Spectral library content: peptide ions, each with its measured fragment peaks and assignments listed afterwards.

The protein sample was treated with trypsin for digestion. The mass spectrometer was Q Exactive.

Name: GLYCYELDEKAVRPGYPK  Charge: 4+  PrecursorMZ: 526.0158
129.102 [27] (y1-H2O);
130.086 [3] (y1-NH3);
136.076 [73] (Imm-Y);
143.118 [39] (a2);
147.113 [6] (y1);
151.021 [2];
169.134 [2];
171.113 [8] (b2);
173.129 [2];
175.119 [5];
183.113 [2];
185.165 [3];
189.088 [2];
189.106 [3];
191.118 [2];
194.064 [4];
197.129 [3];
201.123 [4] (int. LD-CO);
212.104 [3];
215.139 [3];
217.084 [2] (int. DE-CO);
222.059 [2];
226.155 [4] (y2-H2O);
229.119 [2] (int. LD);
233.129 [2] (int. YP-CO);
239.085 [23] (int. YC-CO);
240.135 [4];
241.076 [2];
244.166 [9] (y2);
245.078 [1] (int. DE);
257.124 [2];
261.124 [1] (int. YP);
265.121 [5] (int. YE-CO);
267.080 [12] (int. YC);
272.171 [2];
293.115 [5] (int. YE);
311.173 [2];
317.177 [2];
327.214 [1] (int. AVR);
358.164 [1] (int. ELD);
373.173 [2] (int. DEK);
396.121 [2] (int. CYE);
407.231 [2] (y3);
433.192 [2];
451.231 [3];
474.212 [1];
522.294 [1];
524.289 [3];
528.287 [32];
561.306 [4] (y5);
563.287 [2];
577.304 [1];
616.355 [1];
644.317 [5] (y16^3);
644.986 [4];
671.372 [2];
681.896 [2];
682.381 [2];
700.377 [1] (y6-NH3);
717.405 [4] (y6);
739.381 [1];
745.428 [3];
759.415 [2];
816.475 [4] (y7);
833.437 [2];
873.499 [2];
887.511 [14] (y8);
901.488 [1];
938.446 [1];
988.523 [1];
1015.610 [7] (y9);
1016.589 [3];
1049.577 [2];
1051.556 [5];
1101.604 [1];
1126.641 [2] (y10-H2O);
1130.604 [2];
1144.653 [10] (y10);
1234.692 [4];
1259.673 [17] (y11);
1284.580 [9];
1360.573 [9];
1372.745 [27] (y12);
1483.793 [8] (y13-H2O);
1501.804 [25] (y13);
1524.726 [2];
1574.907 [3];
1664.862 [59] (y14);
1687.787 [3];
1767.884 [66] (y15);
1912.920 [7] (y16-H2O);
1930.937 [100] (y16);
2156.193 [4];
2219.059 [2]
Certainty: 99%